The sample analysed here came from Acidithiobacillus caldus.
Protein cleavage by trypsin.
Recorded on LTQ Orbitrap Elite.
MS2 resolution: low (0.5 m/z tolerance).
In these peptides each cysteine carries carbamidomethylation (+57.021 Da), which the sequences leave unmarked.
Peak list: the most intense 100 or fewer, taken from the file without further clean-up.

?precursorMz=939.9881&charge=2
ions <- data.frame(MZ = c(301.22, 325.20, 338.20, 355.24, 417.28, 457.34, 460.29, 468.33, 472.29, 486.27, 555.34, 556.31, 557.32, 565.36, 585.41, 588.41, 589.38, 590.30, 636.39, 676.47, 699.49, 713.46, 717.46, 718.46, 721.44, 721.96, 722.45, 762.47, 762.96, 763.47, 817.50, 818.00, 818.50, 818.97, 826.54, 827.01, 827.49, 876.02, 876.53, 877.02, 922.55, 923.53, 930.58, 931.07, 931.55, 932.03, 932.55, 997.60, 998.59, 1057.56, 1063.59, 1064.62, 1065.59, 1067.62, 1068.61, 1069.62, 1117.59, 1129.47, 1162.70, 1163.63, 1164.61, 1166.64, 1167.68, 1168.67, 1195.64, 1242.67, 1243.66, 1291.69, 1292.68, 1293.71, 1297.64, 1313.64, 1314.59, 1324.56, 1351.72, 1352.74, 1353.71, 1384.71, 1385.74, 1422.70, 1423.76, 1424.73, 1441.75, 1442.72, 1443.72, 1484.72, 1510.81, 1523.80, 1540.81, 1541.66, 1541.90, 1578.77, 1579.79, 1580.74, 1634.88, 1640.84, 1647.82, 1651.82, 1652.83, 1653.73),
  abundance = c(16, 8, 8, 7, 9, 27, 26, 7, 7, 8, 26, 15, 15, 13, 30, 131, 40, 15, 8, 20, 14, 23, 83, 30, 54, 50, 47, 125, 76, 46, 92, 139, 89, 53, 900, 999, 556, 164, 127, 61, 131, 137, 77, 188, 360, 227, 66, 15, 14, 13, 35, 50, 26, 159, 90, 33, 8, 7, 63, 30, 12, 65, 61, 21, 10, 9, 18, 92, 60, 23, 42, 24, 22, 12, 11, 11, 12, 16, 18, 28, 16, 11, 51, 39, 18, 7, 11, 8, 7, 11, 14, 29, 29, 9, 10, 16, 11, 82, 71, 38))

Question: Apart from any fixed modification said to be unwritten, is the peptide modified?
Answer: No, none.

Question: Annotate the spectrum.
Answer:
* 457.34 = y4+
* 588.41 = y5+ +M
* 717.46 = y6+ +E
* 930.58 = y8+ +NV
* 1067.62 = y9+ +H
* 1166.64 = y10+ +V
* 1297.64 = y11+ +M
* 1441.75 = y13+ +GS
* 721.44 = y13++
* 1651.82 = y15+ +PI
* 826.54 = y15++
* 713.46 = b7+
* 1063.59 = b10+ +VHN
* 1162.70 = b11+ +V
* 1291.69 = b12+ +E
* 1422.70 = b13+ +M
* 1578.77 = b14+ +R
* 817.50 = y15-H2O++
* 931.07 = precursor-H2O++
* 589.38 = y5+ M+1
* 718.46 = y6+ M+1
* 1068.61 = y9+ M+1
* 1163.63 = b11+ M+1
* 1292.68 = b12+ M+1
* 1442.72 = y13+ M+1
* 1579.79 = b14+ M+1
* 1652.83 = y15+ M+1

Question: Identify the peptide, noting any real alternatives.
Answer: NIPIGSMVHNVEMRPGK - firm, 99%

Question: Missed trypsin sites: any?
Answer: It has none.

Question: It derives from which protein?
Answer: Large ribosomal subunit protein uL2 (rplB, A0A1E7YR22), residues 134 to 150.

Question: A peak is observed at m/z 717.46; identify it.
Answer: The m/z 717.46 peak is y6+, meaning the last 6 residues (EMRPGK), charge 1+.